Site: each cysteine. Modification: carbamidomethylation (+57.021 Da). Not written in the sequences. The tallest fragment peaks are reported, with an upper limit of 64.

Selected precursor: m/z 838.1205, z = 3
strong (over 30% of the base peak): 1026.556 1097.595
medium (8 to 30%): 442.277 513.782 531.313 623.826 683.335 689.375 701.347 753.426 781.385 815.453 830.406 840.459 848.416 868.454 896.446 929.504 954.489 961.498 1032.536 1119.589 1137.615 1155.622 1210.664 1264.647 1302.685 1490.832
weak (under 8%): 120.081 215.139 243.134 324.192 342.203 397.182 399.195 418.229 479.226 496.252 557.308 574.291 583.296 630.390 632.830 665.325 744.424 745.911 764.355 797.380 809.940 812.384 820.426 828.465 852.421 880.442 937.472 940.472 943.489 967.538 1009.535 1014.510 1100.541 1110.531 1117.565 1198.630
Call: EIVLPSKAESTFIAPNANVLGDVK (90%)
Mods: none
Cleavages seen: 12 of 23
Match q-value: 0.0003
From protein: Gamma carbonic anhydrase (PPAR00522_LOCUS14646, A0A7S0YK00)
Neutral mass: 2511.340 Da
Identified fragments: y10 (1026.556), y11 (1097.595), b12 (1302.685), b11-H2O (1137.615), y9 (929.504), y8 (815.453), y10++ (513.782), b16-H2O++ (840.459), b11 (1155.622), y5 (531.313), b3 (342.203), y7 (744.424), PNANV internal (496.252), b2 (243.134), imm(F) (120.081), a2 (215.139), y4 (418.229), y10-NH3 (1009.535), b3-H2O (324.192), NANV internal (399.195), b9 (967.538), PNAN internal (397.182)

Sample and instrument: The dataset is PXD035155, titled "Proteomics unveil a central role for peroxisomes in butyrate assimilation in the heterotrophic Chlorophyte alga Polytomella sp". Sample species: Polytomella sp. SAG 198.80. Conditions of this sample: strain: SAG 198.80; material: cells; medium: HBP medium with butyrate (1 gC/L); time: exponential growth phase. Digestion protease: trypsin. These spectra were measured on Q Exactive HF.